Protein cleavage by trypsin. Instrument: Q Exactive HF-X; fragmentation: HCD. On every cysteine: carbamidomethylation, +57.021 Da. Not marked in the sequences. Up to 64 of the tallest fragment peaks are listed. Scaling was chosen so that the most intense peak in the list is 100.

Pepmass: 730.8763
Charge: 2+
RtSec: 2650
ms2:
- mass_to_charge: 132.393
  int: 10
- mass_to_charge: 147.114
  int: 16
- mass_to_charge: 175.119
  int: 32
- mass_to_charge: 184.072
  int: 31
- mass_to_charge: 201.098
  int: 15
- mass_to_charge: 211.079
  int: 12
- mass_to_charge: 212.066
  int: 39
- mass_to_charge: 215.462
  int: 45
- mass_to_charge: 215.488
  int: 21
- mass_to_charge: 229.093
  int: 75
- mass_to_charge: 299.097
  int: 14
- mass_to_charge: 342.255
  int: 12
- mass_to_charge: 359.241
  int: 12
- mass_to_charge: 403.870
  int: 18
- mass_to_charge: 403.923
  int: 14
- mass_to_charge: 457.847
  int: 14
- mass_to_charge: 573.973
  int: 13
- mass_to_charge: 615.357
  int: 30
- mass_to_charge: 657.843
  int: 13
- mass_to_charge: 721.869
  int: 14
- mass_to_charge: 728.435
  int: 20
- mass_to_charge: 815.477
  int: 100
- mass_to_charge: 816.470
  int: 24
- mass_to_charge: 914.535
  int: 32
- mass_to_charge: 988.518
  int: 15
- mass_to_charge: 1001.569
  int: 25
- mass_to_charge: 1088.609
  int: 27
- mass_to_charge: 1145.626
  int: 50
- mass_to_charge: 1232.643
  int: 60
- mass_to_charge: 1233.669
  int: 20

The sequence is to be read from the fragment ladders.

The precursor, m/z 730.8763 with charge state 2+, has neutral mass 1459.738 Da.

Reading the y ions from the C-terminus, with water plus a proton (19.018) as the start:
y1 175.119: +156.101 = R
y3 359.241: +184.122 = a gap consistent with A + L/I
y5 615.357: +256.116 = a mass that would fit Q + Q
y6 728.435: +113.078 = L/I
y7 815.477: +87.042 = S
y8 914.535: +99.058 = V
y9 1001.569: +87.034 = S
y10 1088.609: +87.040 = S
y11 1145.626: +57.017 = G
y12 1232.643: +87.017 = S
Subtracting the last y ion from MH+: 228.10 = a gap consistent with D + L/I, or E + V, or M + P, or N + N

These singly charged ions give only part of the sequence: <gap 228.10>SGSSVSL<gap 256.116><gap 184.122>R. L = Leu or Ile.

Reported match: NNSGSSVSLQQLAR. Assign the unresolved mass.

228.10 = NN (calculated 228.086)
256.116 = QQ (calculated 256.117)
184.122 = LA (calculated 184.121)
Calculated mass 1459.738 Da; observed 1459.738 Da.

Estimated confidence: 0.99
Ion assignments:
175.119: y1
201.098: a2
211.079: b2-H2O
212.066: b2-NH3
229.093: b2
299.097: b3-NH3
359.241: y3
615.357: y5
721.869: precursor-H2O++
728.435: y6
815.477: y7
914.535: y8
1001.569: y9
1088.609: y10
1145.626: y11
1232.643: y12